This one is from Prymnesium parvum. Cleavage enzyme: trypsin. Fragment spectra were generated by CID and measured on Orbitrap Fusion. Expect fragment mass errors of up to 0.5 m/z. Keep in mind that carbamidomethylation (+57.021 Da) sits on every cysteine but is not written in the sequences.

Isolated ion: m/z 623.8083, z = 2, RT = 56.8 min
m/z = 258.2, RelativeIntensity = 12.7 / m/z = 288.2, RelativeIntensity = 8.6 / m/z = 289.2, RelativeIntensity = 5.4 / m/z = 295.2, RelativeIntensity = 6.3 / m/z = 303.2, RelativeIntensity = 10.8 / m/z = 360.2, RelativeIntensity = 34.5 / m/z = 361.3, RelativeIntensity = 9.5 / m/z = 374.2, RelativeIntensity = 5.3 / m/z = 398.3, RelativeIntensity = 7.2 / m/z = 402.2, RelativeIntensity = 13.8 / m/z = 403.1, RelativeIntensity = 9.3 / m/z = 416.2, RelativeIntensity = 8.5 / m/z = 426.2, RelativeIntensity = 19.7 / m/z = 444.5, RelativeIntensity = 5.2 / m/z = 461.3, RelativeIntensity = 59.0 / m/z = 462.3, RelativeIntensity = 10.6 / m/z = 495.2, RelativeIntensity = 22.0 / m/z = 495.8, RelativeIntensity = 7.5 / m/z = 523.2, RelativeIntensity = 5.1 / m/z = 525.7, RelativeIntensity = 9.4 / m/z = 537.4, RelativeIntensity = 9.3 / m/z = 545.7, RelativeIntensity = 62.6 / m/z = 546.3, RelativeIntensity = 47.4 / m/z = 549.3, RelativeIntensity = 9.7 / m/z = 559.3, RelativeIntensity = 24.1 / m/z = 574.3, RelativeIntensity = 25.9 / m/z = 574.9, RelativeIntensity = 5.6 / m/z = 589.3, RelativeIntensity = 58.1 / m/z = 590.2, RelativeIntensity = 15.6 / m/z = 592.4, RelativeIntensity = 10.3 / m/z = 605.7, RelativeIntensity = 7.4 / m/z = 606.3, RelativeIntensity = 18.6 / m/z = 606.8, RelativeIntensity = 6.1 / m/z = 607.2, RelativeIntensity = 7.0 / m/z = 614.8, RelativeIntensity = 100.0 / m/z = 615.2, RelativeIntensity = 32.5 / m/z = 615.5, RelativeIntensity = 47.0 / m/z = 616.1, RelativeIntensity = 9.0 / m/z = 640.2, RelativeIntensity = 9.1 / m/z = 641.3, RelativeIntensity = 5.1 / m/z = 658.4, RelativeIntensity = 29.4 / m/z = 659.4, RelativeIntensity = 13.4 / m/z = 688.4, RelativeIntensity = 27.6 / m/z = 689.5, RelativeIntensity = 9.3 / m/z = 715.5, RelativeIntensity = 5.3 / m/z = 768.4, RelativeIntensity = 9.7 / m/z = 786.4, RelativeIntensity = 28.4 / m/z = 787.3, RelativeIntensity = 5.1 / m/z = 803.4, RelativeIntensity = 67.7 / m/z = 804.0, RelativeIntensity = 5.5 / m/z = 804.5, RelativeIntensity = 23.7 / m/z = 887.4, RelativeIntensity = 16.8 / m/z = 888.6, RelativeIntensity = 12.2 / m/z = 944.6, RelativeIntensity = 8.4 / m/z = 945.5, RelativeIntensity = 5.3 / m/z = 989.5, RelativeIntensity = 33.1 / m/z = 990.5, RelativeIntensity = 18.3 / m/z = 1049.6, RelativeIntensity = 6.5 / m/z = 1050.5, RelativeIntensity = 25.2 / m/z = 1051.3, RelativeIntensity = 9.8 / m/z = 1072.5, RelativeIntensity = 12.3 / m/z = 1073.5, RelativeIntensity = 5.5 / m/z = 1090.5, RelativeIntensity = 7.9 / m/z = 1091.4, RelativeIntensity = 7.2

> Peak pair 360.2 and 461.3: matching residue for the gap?
Measured gap 101.1 versus residue mass 101.0: a match to threonine (T).

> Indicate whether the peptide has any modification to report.
No reportable modification.

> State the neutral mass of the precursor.
Neutral mass: 1245.602 Da; formula: (m/z − 1.00728) × 2.

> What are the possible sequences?
GVTWDVQTGQR - near certain, 99%

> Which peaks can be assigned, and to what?
614.8 parent-H2O++; 803.4 y7; 545.7 y9++; 461.3 y4; 589.3 y5; 360.2 y3; 989.5 y8; 658.4 b6; 786.4 b7; 688.4 y6; 559.3 b5; 495.2 y8++; 426.2 b4-H2O; 990.5 y8 isotope; 887.4 b8; 590.2 y5 isotope; 402.2 y7++; 659.4 b6 isotope; 258.2 b3; 1072.5 b10; 888.6 b8 isotope; 303.2 y2; 462.3 y4 isotope; 768.4 b7-H2O; 361.3 y3 isotope; 689.5 y6 isotope; 416.2 a4; 944.6 b9; 1090.5 y9; 295.2 y5++; 945.5 b9 isotope; 787.3 b7 isotope

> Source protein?
ABC transporter domain-containing protein (AB1Y20_022863, A0AB34JEY9), residues 351 to 361.

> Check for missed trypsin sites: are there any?
No missed sites.

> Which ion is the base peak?
m/z 614.8 is due to parent-H2O++, that is, the whole peptide after loss of water.

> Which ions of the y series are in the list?
y2, y3, y4, y5, y6, y7, y8 and y9.